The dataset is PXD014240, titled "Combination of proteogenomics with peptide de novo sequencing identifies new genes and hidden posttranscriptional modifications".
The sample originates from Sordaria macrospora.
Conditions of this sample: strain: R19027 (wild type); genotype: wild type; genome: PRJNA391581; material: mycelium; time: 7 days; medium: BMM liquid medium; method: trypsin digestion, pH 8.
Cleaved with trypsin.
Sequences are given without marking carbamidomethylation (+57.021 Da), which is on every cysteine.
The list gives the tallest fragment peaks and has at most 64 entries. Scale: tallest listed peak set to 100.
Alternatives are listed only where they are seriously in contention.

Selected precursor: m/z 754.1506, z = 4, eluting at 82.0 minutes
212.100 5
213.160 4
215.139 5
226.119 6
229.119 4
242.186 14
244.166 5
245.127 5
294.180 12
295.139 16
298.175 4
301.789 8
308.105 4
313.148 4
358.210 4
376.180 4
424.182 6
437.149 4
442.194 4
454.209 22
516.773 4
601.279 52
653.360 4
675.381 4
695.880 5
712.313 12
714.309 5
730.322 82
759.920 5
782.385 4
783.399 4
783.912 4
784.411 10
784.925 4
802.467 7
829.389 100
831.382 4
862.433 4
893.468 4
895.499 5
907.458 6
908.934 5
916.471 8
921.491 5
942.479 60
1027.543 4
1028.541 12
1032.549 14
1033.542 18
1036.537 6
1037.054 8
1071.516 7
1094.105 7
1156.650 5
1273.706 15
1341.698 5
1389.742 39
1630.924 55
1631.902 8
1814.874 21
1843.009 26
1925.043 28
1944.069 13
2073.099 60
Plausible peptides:
- IKPTVNQIEIHPFLPNTELVEFCFK (probable, 90%)
Modified residues: only the fixed ones; Calculated mass: 3012.5783 Da; Precursor error: -1.7 ppm; Cleavages seen: 9 of 24; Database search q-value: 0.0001; Organism: Sordaria macrospora; Precursor neutral mass: 3012.573 Da; Residues the ladder does not order: I1-K2, P3-L14, P15-T17, F24-K25
Explained peaks: {"829.389": "y6", "730.322": "y5", "942.479": "y7", "1630.924": "b14", "601.279": "y4", "1925.043": "b17-H2O", "454.209": "y3", "295.139": "internal PNT-H2O", "242.186": "b2", "712.313": "y5-H2O", "294.180": "y2", "1071.516": "y8", "245.127": "internal PF", "212.100": "internal PN", "442.194": "internal PNTE", "213.160": "internal LV", "308.105": "internal FC", "1027.543": "b18-H2O++", "437.149": "internal EFC", "229.119": "internal VE", "313.148": "internal PNT", "298.175": "internal PTV", "358.210": "internal PFL", "653.360": "internal PTVNQI"}